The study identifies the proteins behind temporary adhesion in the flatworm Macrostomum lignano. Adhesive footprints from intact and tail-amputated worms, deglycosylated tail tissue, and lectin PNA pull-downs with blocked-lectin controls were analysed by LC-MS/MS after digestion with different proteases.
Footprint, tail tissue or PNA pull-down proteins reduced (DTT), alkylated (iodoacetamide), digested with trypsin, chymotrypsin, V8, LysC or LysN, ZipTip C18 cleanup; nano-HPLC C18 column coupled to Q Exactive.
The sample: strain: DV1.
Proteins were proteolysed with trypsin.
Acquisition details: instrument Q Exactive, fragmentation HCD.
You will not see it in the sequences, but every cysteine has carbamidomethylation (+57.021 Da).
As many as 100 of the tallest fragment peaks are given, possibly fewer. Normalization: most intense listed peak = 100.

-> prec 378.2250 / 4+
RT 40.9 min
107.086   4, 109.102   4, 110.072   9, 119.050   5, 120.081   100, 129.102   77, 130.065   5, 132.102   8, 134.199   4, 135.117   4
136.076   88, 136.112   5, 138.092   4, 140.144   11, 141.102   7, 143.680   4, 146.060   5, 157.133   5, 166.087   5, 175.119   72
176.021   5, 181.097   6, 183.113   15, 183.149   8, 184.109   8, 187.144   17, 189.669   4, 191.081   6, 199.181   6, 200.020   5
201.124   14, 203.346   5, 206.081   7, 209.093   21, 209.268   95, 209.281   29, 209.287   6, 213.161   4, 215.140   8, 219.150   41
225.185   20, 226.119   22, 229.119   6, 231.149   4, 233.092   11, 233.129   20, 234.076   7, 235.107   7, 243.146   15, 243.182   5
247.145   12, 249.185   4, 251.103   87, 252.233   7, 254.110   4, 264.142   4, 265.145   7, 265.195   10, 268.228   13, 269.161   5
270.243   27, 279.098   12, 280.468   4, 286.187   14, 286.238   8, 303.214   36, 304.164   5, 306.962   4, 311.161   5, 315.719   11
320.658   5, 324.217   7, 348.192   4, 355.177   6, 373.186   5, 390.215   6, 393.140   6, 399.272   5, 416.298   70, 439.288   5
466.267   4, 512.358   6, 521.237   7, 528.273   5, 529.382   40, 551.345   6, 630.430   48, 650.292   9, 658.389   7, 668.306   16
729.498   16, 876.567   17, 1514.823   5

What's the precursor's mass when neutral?
Result 1508.871 Da; calc: (m/z − 1.00728) × 4.

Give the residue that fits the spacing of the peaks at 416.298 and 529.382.
The match is leucine or isoleucine (L/I): gap 113.084, residue mass 113.084.

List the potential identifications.
- LDYNKFVTLIKR (0.99)

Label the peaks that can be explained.
imm(F) at 120.081 | imm(Y) at 136.076 | y1 at 175.119 | a2 at 201.124 | b2 at 229.119 | y4 2+ at 265.195 | y2-NH3 at 286.187 | y2 at 303.214 | y5 2+ at 315.719 | int FVT at 348.192 | int NKF at 390.215 | int DYN at 393.140 | y3-NH3 at 399.272 | y3 at 416.298 | y11 3+ at 466.267 | y4-NH3 at 512.358 | int DYNK at 521.237 | y4 at 529.382 | y9-NH3 2+ at 551.345 | y5 at 630.430 | y6 at 729.498 | y7 at 876.567

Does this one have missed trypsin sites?
2 altogether: after K5 and K11.

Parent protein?
Uncharacterized protein (BOX15_Mlig010589g1, A0A267DI56), residues 151 to 162.

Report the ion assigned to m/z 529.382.
m/z 529.382, ion y4, the last 4 residues (LIKR), charge 1+.